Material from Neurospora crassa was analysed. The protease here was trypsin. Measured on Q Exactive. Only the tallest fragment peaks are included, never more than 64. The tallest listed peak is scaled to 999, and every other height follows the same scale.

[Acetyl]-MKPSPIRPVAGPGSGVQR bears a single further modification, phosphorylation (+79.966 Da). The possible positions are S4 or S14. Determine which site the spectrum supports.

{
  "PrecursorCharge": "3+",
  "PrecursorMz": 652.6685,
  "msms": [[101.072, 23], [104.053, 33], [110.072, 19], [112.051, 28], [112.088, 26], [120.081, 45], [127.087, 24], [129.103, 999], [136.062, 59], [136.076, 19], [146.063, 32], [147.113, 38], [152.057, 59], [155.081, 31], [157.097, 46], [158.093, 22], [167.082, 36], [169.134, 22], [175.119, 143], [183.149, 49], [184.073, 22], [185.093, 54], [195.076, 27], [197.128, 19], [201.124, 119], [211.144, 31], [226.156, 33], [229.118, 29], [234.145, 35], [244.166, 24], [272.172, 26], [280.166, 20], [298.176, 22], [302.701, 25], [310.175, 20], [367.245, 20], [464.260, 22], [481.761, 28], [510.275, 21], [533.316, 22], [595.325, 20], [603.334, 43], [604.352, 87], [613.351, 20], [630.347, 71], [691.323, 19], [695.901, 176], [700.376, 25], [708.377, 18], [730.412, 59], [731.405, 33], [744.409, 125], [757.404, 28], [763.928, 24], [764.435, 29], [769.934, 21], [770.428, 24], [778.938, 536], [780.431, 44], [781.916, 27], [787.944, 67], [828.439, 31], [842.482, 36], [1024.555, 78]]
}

Take y14++ at 695.901, y9+ at 828.439 and y11+ at 1024.555: this evidence fits S4 and not S14. With the modification at S4, the peptide reads [Acetyl]-MKPS[Phospho]PIRPVAGPGSGVQR.

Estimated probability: 98%
Fragment assignments: 101.072 (immonium Q) | 104.053 (immonium M) | 112.088 (immonium R-NH3) | 146.063 (a1+) | 158.093 (y1-NH3+) | 175.119 (y1+) | 367.245 (internal PIR) | 464.260 (y10++) | 695.901 (y14++) | 700.376 (y7+) | 730.412 (y15-H3PO4++) | 757.404 (y8+) | 778.938 (y16-H3PO4++) | 828.439 (y9+) | 1024.555 (y11+)